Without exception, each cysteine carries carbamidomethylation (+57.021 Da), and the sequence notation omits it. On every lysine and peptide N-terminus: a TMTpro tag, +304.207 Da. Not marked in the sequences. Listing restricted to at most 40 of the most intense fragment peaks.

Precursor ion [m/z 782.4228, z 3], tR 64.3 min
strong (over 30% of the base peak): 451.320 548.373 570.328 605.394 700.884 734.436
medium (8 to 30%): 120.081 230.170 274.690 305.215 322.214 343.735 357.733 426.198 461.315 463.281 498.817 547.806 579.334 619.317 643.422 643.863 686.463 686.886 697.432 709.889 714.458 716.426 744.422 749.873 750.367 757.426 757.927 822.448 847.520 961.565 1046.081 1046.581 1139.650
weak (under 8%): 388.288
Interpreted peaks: Imm-F = 120.081 | y2(2+) = 274.690 | whole tag = 305.215 | b3-H3PO4(2+) = 322.214 | b4-H3PO4(2+) = 357.733 | internal-PNVD = 426.198 | y1 = 451.320 | b1 = 461.315 | b6-H3PO4(2+) = 463.281 | y2 = 548.373 | b8-H3PO4(2+) = 570.328 | y3 = 605.394 | b8(2+) = 619.317 | b3-H3PO4 = 643.422 | b9-H3PO4(2+) = 643.863 | b10-H3PO4(2+) = 700.884 | y10-H2O(2+) = 709.889 | b4-H3PO4 = 714.458 | y4-H2O = 716.426 | y4 = 734.436 | b10(2+) = 749.873 | b10(2+)+i = 750.367 | b11-H3PO4(2+) = 757.426 | b11-H3PO4(2+)+i = 757.927 | y5 = 847.520 | y6 = 961.565 | b8-H3PO4 = 1139.650
Putative IDs: {"RIS(+79.97)APNVDFNLEGPK": "99%"}
Theoretical neutral mass: 2344.2437 Da
Cleavages seen: 8 of 14
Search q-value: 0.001
From protein: Neuroblast differentiation-associated protein AHNAK (AHNAK, Q09666)
Protein's organism: Homo sapiens
Neutral mass: 2344.247 Da

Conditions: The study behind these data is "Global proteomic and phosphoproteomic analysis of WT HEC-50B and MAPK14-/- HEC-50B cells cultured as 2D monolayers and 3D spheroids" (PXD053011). Species sampled: Homo sapiens. enzyme=trypsin. Instrument: Orbitrap Exploris 480, HCD.